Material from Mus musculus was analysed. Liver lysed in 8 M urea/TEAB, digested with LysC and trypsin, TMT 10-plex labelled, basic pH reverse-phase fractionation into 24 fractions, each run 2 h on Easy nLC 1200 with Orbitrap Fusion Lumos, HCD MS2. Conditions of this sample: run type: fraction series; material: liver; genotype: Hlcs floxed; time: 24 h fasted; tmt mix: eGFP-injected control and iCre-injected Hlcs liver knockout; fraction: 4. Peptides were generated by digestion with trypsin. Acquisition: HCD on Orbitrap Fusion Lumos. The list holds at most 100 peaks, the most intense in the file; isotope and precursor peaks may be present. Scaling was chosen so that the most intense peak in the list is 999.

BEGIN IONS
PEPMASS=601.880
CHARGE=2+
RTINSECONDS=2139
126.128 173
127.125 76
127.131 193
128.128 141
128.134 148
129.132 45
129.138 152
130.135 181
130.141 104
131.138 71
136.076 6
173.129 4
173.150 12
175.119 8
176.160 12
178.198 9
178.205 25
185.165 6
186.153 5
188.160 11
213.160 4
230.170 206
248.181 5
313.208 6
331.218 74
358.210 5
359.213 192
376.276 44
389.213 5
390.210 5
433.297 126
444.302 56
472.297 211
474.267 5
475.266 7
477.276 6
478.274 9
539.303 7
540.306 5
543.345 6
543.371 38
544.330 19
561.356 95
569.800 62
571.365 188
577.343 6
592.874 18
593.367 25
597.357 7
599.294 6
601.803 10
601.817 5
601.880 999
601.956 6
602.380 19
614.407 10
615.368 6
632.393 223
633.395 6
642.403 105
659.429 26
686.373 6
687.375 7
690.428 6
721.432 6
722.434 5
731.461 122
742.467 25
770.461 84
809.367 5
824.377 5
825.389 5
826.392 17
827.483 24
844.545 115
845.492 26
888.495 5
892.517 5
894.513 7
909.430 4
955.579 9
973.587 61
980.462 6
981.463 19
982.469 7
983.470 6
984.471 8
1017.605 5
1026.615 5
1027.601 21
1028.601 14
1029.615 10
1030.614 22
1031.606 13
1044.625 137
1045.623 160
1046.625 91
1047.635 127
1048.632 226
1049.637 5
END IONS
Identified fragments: 376.28 = y1 +K(+229.16); 433.30 = y2 +G; 561.36 = y3 +Q; 632.39 = y4 +A; 731.46 = y5 +V; 844.55 = y6 +L; 359.21 = b1 +(+229.16)-E; 472.30 = b2 +L; 571.37 = b3 +V; 642.40 = b4 +A; 770.46 = b5 +Q; 827.48 = b6 +G; 543.35 = y3-H2O; 544.33 = y3-NH3; 615.37 = y4-NH3; 331.22 = a1; 444.30 = a2; 543.37 = a3; 614.41 = a4; 742.47 = a5; 592.87 = p-H2O^2+; 593.37 = p-NH3^2+; 601.88 = p^2+; 185.17 = int(LV-CO); 213.16 = int(LV); 230.17 = whole tag; 126.13 = tag reporter; 127.13 = tag reporter; 127.13 = tag reporter; 128.13 = tag reporter; 128.13 = tag reporter; 129.13 = tag reporter; 129.14 = tag reporter; 130.14 = tag reporter; 130.14 = tag reporter; 131.14 = tag reporter; 602.38 = p^2+ 13C; 633.40 = y4 13C
Best match: (+229.16)-ELVAQGK(+229.16)
ID confidence: 99%
Elemental formula: C48[13C]8H97N11[15N]2O15
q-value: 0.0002
Neutral mass: 1201.745 Da
Order not fixed by the main ion series: none